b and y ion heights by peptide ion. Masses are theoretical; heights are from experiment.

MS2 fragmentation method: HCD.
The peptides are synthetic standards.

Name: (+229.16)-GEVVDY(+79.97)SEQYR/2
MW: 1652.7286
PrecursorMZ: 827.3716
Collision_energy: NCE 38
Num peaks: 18
175.119 70 y1
287.192 22 b1
338.182 30 y2
416.234 92 b2
466.241 42 y3
515.303 60 b3
595.283 5 y4
614.371 47 b4
682.315 9 y5
729.398 100 b5
925.345 50 y6
972.428 17 b6
1040.372 14 y7
1059.460 13 b7
1139.441 15 y8
1188.502 17 b8
1238.509 11 y9
1316.561 9 b9

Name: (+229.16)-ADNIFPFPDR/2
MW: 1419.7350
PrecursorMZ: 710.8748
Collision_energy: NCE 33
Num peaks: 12
175.119 100 y1
387.199 10 y3
416.234 63 b2
530.277 32 b3
631.320 15 y5
643.361 47 b4
778.388 15 y6
790.430 73 b5
1005.515 50 y8
1034.551 14 b7
1120.542 9 y9
1246.631 17 b9

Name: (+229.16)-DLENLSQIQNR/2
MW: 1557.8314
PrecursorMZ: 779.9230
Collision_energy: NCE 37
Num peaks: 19
175.119 51 y1
289.162 13 y2
345.197 100 b1
417.220 15 y3
458.281 31 b2
530.305 12 y4
587.324 52 b3
658.363 11 y5
701.367 76 b4
745.395 30 y6
814.451 41 b5
858.479 19 y7
901.483 33 b6
972.522 36 y8
1029.541 42 b7
1101.565 25 y9
1142.625 16 b8
1214.649 50 y10
1270.684 5 b9

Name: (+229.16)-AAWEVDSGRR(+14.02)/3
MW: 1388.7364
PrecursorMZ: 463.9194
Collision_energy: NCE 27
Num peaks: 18
189.135 11 y1
201.632 1 y3 2+
245.148 100 y4 2+
301.207 4 b1
302.662 4 y5 2+
352.196 30 y6 2+
372.244 9 b2
402.257 1 y3
416.717 1 y7 2+
489.289 3 y4
509.757 2 y8 2+
545.275 2 y9 2+
558.324 12 b3
601.312 4 b9 2+
604.316 4 y5
687.366 25 b4
786.435 2 b5
901.462 15 b6

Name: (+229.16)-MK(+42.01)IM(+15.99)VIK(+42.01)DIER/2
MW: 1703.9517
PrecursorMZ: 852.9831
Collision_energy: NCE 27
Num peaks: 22
175.119 59 y1
304.162 6 y2
361.211 36 b1
417.246 100 y3
445.756 4 b5 2+
502.298 3 b6 2+
531.316 48 b2
532.273 6 y4
644.400 36 b3
702.378 10 y5
791.436 10 b4
815.462 14 y6
890.504 13 b5
914.531 11 y7
1003.588 16 b6
1061.566 11 y8
1173.694 7 b7
1174.650 12 y9
1288.721 26 b8
1344.755 10 y10
1401.805 4 b9
1530.847 7 b10

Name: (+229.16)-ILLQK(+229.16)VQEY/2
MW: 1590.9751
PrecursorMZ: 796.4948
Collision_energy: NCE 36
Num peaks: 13
343.254 100 b1
456.338 70 b2
527.873 58 b5 2+
569.422 42 b3
577.407 35 b6 2+
641.437 58 b7 2+
697.481 43 b4
705.958 43 b8 2+
895.509 34 y5
1023.567 31 y6
1136.651 43 y7
1153.807 5 b6
1249.735 44 y8

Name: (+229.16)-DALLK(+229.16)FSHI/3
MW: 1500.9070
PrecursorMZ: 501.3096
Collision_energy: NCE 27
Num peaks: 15
132.102 2 y1
269.161 23 y2
345.197 2 b1
356.193 6 y3
416.234 1 b2
430.763 2 y5 2+
487.305 1 y6 2+
500.334 38 b5 2+
503.261 4 y4
529.318 5 b3
573.868 27 b6 2+
579.366 1 y8 2+
617.384 100 b7 2+
642.402 2 b4
685.913 13 b8 2+

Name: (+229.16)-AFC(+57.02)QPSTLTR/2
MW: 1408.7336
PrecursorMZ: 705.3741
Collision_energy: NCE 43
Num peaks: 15
175.119 100 y1
276.167 18 y2
301.207 93 b1
389.251 14 y3
448.276 62 b2
490.298 7 y4
608.306 66 b3
674.383 43 y6
736.365 81 b4
802.442 8 y7
833.418 5 b5
920.450 14 b6
962.472 18 y8
1021.497 7 b7
1109.541 12 y9

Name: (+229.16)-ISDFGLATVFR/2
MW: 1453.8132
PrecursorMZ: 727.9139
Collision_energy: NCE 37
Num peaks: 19
175.119 65 y1
322.187 10 y2
343.254 48 b1
421.256 6 y3
430.286 13 b2
522.303 6 y4
545.313 84 b3
593.341 10 y5
692.382 10 b4
749.403 58 b5
763.446 16 y7
862.487 35 b6
910.515 100 y8
933.524 29 b7
1025.542 13 y9
1034.572 23 b8
1112.573 55 y10
1133.640 6 b9
1280.709 13 b10

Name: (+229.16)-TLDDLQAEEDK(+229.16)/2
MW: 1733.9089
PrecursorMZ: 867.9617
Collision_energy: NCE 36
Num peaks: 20
331.218 31 b1
376.276 85 y1
444.302 13 b2
491.303 21 y2
559.329 51 b3
620.345 18 y3
674.356 100 b4
749.388 19 y4
787.440 28 b5
820.425 38 y5
915.498 40 b6
948.484 23 y6
986.536 26 b7
1061.568 45 y7
1115.578 18 b8
1176.595 30 y8
1244.621 12 b9
1291.621 14 y9
1359.648 33 b10
1404.706 16 y10

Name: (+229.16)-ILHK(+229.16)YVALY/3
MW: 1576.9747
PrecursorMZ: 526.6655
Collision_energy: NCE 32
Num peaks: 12
182.081 13 y1
295.165 9 y2
297.202 15 b3 2+
343.254 5 b1
456.338 11 b2
475.831 38 b4 2+
557.363 34 b5 2+
593.397 9 b3
606.897 51 b6 2+
642.416 100 b7 2+
698.958 16 b8 2+
985.592 1 y6

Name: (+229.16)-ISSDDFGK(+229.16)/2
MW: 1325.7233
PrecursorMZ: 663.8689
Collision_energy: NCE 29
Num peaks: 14
343.254 57 b1
376.276 10 y1
430.286 17 b2
433.297 13 y2
517.318 7 b3
580.366 100 y3
632.345 63 b4
695.393 56 y4
747.372 90 b5
810.419 9 y5
894.441 11 b6
897.452 16 y6
951.462 4 b7
984.484 78 y7

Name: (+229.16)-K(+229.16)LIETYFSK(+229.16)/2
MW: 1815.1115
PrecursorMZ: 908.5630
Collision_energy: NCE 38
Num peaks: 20
376.276 47 y1
463.308 50 y2
471.823 5 b4 2+
522.347 10 b5 2+
587.428 100 b1
603.879 5 b6 2+
610.376 31 y3
677.413 1 b7 2+
700.512 49 b2
773.440 18 y4
813.596 31 b3
874.487 25 y5
942.639 35 b4
1003.530 17 y6
1043.687 19 b5
1116.614 13 y7
1206.750 12 b6
1229.698 15 y8
1353.818 9 b7
1440.850 5 b8